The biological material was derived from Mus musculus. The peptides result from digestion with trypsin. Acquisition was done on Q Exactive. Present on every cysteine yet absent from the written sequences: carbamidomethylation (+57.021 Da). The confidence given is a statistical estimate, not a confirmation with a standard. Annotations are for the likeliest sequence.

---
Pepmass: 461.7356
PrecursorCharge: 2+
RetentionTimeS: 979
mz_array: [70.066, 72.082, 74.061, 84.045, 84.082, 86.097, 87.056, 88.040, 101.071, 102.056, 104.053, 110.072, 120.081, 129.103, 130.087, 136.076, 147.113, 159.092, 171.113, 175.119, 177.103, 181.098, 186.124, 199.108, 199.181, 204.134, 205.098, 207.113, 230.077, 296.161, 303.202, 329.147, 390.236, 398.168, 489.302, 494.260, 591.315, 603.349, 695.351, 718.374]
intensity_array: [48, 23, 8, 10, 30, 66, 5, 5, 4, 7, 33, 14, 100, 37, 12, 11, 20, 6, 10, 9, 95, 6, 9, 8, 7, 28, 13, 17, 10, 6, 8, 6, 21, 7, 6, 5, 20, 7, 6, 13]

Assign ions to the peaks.
y1 (147.113), y2 (204.134), y3 (303.202), y4 (390.236), y5 (489.302), y6 (603.349), y7 (718.374), b2 (205.098), y1-H2O (129.103), y1-NH3 (130.087), y2-H2O (186.124), a2 (177.103), internal DN (230.077), internal DNV (329.147), immonium V (72.082), immonium K-NH3 (84.082), immonium N (87.056), immonium D (88.040), immonium F (120.081)

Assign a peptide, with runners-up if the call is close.
GFDNVSVGK
Probability: 99%

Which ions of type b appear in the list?
b2.